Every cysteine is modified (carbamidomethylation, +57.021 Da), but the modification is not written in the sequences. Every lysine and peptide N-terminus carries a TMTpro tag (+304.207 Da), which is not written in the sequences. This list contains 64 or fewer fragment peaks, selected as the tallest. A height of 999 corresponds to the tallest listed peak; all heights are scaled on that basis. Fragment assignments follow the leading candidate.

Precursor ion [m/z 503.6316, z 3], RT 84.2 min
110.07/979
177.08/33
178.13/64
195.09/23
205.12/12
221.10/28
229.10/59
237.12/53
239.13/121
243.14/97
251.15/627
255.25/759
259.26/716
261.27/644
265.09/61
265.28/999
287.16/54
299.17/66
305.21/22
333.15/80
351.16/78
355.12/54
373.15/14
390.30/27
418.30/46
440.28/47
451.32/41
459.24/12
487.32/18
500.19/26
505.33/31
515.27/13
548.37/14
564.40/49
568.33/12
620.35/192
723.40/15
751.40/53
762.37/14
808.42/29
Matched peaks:
451.32  y1 +K
564.40  y2 +L
418.30  b1 +I
505.33  b2 +S
620.35  b3 +D
751.40  b4 +M
808.42  b5 +G
487.32  b2-H2O
390.30  a1
110.07  imm. H
305.21  whole tag
Putative IDs: {"ISDMGHLK": "99%"}
Mods: only the fixed ones
Explained intensity: 24%
Bond coverage: 7 of 7
Species: Cricetulus griseus
Measured neutral mass: 1507.873 Da
Residues whose order the peaks leave open: none

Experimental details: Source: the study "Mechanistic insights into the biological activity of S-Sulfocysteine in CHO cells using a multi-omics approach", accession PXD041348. Derived from Cricetulus griseus. Sample conditions: run type: fraction series; strain: CHO-K1 GS; material: cells; extract: tryptic peptides, high pH reversed-phase fraction; fraction: fraction 3. Cleaved with trypsin. MS/MS acquired on timsTOF Pro.